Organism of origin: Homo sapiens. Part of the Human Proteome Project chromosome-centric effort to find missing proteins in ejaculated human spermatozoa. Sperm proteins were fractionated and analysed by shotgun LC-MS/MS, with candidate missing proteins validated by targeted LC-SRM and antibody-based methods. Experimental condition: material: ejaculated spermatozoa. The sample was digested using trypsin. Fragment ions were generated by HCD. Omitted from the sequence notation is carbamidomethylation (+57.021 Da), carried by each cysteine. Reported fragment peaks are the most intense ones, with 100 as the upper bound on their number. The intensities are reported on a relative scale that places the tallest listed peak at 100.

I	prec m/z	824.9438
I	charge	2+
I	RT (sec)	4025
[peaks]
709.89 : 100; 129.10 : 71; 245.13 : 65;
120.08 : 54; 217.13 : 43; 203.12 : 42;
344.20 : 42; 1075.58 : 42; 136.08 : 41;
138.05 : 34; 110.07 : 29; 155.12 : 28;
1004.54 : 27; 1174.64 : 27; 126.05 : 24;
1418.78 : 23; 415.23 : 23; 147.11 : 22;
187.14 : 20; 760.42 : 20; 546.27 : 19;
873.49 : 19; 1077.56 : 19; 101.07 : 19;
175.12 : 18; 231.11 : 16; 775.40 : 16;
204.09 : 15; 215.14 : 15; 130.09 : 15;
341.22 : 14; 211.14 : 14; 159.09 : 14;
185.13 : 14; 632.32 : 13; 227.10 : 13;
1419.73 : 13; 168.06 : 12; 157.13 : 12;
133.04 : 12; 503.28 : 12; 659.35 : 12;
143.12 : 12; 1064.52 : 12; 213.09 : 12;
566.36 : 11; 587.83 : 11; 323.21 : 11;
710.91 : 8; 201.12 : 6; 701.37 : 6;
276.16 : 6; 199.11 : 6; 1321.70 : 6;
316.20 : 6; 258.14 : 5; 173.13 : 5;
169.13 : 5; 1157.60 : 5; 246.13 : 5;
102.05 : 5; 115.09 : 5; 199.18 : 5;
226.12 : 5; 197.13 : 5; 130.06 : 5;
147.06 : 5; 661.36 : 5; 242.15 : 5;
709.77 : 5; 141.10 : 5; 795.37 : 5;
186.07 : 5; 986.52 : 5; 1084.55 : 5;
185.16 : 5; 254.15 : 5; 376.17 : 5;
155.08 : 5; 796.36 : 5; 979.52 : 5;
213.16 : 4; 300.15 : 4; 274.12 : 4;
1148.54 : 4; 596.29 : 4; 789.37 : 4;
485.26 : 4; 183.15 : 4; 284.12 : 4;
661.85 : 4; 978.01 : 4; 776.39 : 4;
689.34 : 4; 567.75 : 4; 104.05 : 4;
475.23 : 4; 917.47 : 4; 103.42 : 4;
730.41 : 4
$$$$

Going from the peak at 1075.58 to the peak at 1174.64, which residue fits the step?
For a gap of 99.06, the match is valine (V), with residue mass 99.07.

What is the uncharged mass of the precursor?
The m/z less the proton mass (1.00728), all multiplied by 2, is 1647.873 Da.

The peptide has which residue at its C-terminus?
K (lysine).

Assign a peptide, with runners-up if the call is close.
VMPFVAMIKENLEK
Conf.: 99%

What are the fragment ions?
102.05 E immonium, 104.05 M immonium, 120.08 F immonium, 129.10 y1-H2O, 130.09 y1-NH3, 147.11 y1, 203.12 a2, 231.11 b2, 258.14 y2-H2O, 276.16 y2, 344.20 internal PFV, 376.17 internal MPF, 415.23 internal PFVA, 475.23 b4, 485.26 y4-H2O, 503.28 y4, 546.27 internal PFVAM, 587.83 y10++, 632.32 y5, 659.35 internal PFVAMI, 661.36 y11++, 701.37 y12-NH3++, 709.89 y12++, 760.42 y6, 775.40 y13++, 776.39 b7, 873.49 y7, 986.52 y8-H2O, 1004.54 y8, 1075.58 y9, 1157.60 y10-NH3, 1174.64 y10, 1321.70 y11, 1418.78 y12

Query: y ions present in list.
y1, y2, y4, y5, y6, y7, y8, y9, y10, y11, y12 and y13.

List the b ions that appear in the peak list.
b2, b4 and b7.